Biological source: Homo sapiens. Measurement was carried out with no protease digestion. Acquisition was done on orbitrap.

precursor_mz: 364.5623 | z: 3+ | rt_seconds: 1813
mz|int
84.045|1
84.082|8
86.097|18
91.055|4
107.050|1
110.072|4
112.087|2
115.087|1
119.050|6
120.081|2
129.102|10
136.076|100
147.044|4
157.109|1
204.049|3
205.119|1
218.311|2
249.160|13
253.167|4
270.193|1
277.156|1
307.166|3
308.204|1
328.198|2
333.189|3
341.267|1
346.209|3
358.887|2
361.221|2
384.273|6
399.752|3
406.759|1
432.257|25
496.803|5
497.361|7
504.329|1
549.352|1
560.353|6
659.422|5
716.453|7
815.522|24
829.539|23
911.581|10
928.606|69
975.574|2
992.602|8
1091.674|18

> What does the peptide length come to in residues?
Residue count: 9.

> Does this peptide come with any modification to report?
No modifications to list.

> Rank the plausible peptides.
YIRVKARSV [0.99]

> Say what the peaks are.
205.12 y2+ +SV; 361.22 y3+ +R; 432.26 y4+ +A; 560.35 y5+ +K; 659.42 y6+ +V; 815.52 y7+ +R; 928.61 y8+ +I; 277.16 b2+ +YI; 399.75 y7-NH3++; 911.58 y8-NH3+; 249.16 a2+; 358.89 prec-NH3+++; 1091.67 prec+; 270.19 internal IR; 384.27 internal RVK; 497.36 internal IRVK; 84.08 immonium K-NH3; 86.10 immonium L/I; 112.09 immonium R-NH3; 136.08 immonium Y